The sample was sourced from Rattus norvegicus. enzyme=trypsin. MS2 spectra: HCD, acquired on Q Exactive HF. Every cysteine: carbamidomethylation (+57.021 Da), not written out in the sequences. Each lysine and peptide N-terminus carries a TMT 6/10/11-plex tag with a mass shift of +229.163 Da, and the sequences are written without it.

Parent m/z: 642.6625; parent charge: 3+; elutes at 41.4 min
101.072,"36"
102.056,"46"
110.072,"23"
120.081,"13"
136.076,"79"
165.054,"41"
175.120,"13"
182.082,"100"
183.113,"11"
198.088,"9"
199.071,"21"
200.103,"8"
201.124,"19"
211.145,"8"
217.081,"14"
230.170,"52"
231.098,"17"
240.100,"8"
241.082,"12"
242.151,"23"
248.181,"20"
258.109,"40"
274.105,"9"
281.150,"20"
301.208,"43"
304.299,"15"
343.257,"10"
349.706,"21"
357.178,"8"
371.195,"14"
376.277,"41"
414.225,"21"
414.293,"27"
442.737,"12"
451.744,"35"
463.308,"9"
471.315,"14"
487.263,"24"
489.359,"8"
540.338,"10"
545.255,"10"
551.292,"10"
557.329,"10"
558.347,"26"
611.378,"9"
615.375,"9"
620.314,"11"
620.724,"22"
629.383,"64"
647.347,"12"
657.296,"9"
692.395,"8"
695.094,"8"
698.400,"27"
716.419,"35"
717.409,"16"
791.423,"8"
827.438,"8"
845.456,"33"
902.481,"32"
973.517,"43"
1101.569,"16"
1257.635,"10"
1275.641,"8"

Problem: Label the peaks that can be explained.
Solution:
mz,ion
182.082,y1
281.150,y2
301.208,b1
414.293,b2
471.315,b3
558.347,b4
629.383,b5
716.419,b6
845.456,b7
902.481,b8
973.517,b9
1101.569,b10
1275.641,b12
540.338,b4-H2O
611.378,b5-H2O
698.400,b6-H2O
1257.635,b12-H2O
183.113,int SL-H2O
199.071,int SE-H2O
200.103,int AQ
201.124,int SL
217.081,int SE
240.100,int QE-H2O
242.151,int LQ
258.109,int QE
274.105,int SEG
357.178,int QEV
371.195,int LQE
101.072,Imm-Q
102.056,Imm-E
136.076,Imm-Y
230.170,intact tag

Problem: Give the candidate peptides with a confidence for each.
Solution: AIGSASEGAQSSLQEVY [99%]